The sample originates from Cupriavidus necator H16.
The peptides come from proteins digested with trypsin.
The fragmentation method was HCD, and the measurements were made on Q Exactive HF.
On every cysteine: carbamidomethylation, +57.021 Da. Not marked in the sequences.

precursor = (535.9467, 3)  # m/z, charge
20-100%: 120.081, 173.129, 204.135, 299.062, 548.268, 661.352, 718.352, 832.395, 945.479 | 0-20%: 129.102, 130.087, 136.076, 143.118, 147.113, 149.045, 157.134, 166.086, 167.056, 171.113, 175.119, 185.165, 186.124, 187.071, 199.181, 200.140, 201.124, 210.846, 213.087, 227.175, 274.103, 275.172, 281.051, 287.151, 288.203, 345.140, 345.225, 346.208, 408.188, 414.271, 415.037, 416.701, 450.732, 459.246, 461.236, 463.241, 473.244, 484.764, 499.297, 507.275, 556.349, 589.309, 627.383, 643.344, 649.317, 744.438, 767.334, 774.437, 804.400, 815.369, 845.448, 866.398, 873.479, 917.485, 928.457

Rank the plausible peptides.
FRVGEENLLSDAAGK - 0.99

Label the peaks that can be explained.
147.113 y1+ | 204.135 y2+ | 275.172 y3+ | 346.208 y4+ | 461.236 y5+ | 548.268 y6+ | 661.352 y7+ | 774.437 y8+ | 589.309 b5+ | 718.352 b6+ | 832.395 b7+ | 416.701 b7++ | 945.479 b8+ | 473.244 b8++ | 129.102 y1-H2O+ | 130.087 y1-NH3+ | 186.124 y2-H2O+ | 643.344 y7-H2O+ | 287.151 b2-NH3+ | 815.369 b7-NH3+ | 408.188 b7-NH3++ | 928.457 b8-NH3+ | 804.400 a7+ | 917.485 a8+ | 173.129 internal LS-CO | 187.071 internal GE | 199.181 internal LL-CO | 201.124 internal LS | 227.175 internal LL | 274.103 internal SDA | 345.140 internal SDAA | 120.081 imm F

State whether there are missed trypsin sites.
Yes, 1; the enzyme did not cut after R2.

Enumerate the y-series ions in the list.
y1, y2, y3, y4, y5, y6, y7 and y8.

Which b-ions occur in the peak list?
b5, b6, b7 and b8.

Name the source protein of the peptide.
NAD(P)-dependent oxidoreductase (H16_A2352, Q0K974), residues 159 to 173.